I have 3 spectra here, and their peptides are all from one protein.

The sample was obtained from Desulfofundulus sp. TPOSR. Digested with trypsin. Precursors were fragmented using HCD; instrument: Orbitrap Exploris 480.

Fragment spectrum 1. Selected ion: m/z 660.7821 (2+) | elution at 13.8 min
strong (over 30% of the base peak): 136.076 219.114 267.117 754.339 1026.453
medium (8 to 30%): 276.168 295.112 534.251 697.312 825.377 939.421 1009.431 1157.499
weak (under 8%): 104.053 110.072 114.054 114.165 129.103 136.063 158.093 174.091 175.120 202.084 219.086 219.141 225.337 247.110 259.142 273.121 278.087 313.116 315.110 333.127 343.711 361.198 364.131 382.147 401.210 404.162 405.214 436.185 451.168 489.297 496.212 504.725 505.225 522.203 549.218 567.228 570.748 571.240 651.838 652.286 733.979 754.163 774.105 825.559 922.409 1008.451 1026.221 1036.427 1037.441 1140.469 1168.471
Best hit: YMSNAGYEETR
Confidence: 99%
Peak assignments: {"y1": 175.120, "y2": 276.168, "y3": 405.214, "y4": 534.251, "y5": 697.312, "y6": 754.339, "y7": 825.377, "y8": 939.421, "y9": 1026.453, "y10": 1157.499, "b2": 295.112, "b3": 382.147, "b5": 567.228, "y1-17": 158.093, "y2-17": 259.142, "y9-18": 1008.451, "y9-17": 1009.431, "y9-18^2": 504.725, "y10-17": 1140.469, "b3-18": 364.131, "b5-18": 549.218, "a2": 267.117, "int(SN)": 202.084, "int(SNA)": 273.121, "int(MSN)": 333.127, "int(MSNA)": 404.162, "imm. M": 104.053, "imm. Y": 136.076, "y9-18^2 13C": 505.225}

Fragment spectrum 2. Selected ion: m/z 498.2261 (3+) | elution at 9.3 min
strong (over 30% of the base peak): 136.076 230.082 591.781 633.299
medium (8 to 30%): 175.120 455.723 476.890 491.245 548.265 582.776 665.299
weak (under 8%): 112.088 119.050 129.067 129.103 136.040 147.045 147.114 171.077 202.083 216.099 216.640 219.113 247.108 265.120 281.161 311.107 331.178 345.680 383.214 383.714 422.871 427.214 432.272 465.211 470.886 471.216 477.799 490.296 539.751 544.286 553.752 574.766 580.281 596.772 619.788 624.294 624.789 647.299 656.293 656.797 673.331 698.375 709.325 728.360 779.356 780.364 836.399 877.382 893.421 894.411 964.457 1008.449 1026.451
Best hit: YM(ox)SNAGYEETRR
Confidence: 90%
Peak assignments: {"y1": 175.120, "y3": 432.272, "y3^2": 216.640, "y4^2": 281.161, "y5^2": 345.680, "y6^2": 427.214, "y7^2": 455.723, "y8^2": 491.245, "y9^2": 548.265, "y10^2": 591.781, "y11^2": 665.299, "b2": 311.107, "y4-17": 544.286, "y5-17": 673.331, "y6-17": 836.399, "y7-17": 893.421, "y8-17": 964.457, "y9-17^2": 539.751, "y10-18^2": 582.776, "y11-64^2": 633.299, "y11-18^2": 656.293, "b2-64": 247.108, "precursor-64^3": 476.890, "int(AG)": 129.067, "int(SN)": 202.083, "imm. R-17": 112.088, "imm. Y": 136.076, "y11-18^2 13C": 656.797}

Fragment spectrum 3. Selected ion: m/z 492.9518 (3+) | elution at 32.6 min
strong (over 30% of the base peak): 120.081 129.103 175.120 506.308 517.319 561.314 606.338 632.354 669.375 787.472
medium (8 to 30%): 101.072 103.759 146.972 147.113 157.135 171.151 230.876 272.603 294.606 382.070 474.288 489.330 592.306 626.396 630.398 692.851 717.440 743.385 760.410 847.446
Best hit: KIAGFLSQASWIR
Confidence: 99%
Peak assignments: {"y1": 175.120, "y3": 474.288, "y4": 561.314, "y5": 632.354, "y6": 760.410, "y7": 847.446, "b5": 517.319, "b6": 630.398, "b7": 717.440, "y6-17": 743.385, "imm. Q": 101.072, "imm. F": 120.081}

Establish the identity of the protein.
Aspartate aminotransferase (SAMN02745219_03478, A0A1M6MMJ2, Desulfofundulus thermosubterraneus).

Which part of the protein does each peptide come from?
KIAGFLSQASWIR (6-18), YMSNAGYEETR (70-80), YMSNAGYEETRR (70-81).

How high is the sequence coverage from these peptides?
25 of 395 residues, which is 6%.